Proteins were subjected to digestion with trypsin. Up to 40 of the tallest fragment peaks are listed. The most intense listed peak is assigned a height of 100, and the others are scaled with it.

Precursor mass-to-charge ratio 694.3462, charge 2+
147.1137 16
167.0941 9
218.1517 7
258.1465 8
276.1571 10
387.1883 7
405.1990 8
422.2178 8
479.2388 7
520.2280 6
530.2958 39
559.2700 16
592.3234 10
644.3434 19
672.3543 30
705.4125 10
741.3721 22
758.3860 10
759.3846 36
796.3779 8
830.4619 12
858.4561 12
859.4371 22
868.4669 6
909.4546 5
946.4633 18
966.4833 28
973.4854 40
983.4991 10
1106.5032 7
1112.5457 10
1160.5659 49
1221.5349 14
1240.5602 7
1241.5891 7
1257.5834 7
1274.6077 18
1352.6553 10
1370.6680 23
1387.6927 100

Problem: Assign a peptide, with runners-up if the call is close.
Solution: INH(cam)GILYDEEK
Certainty: 90%

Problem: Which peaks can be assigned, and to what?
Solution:
- 147.1137: y1 +K
- 276.1571: y2 +E
- 405.1990: y3 +E
- 520.2280: y4 +D
- 796.3779: y6 +LY
- 909.4546: y7 +I
- 966.4833: y8 +G
- 1160.5659: y9 +H(cam)
- 1274.6077: y10 +N
- 422.2178: b3 +INH(cam)
- 479.2388: b4 +G
- 592.3234: b5 +I
- 705.4125: b6 +L
- 868.4669: b7 +Y
- 983.4991: b8 +D
- 1112.5457: b9 +E
- 1241.5891: b10 +E
- 258.1465: y2-H2O
- 387.1883: y3-H2O
- 1257.5834: y10-NH3
- 1387.6927: precursor

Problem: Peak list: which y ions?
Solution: y1, y2, y3, y4, y6, y7, y8, y9 and y10.

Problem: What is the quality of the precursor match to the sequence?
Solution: m/z calculated: 694.3462. Resulting error: -0.1 ppm.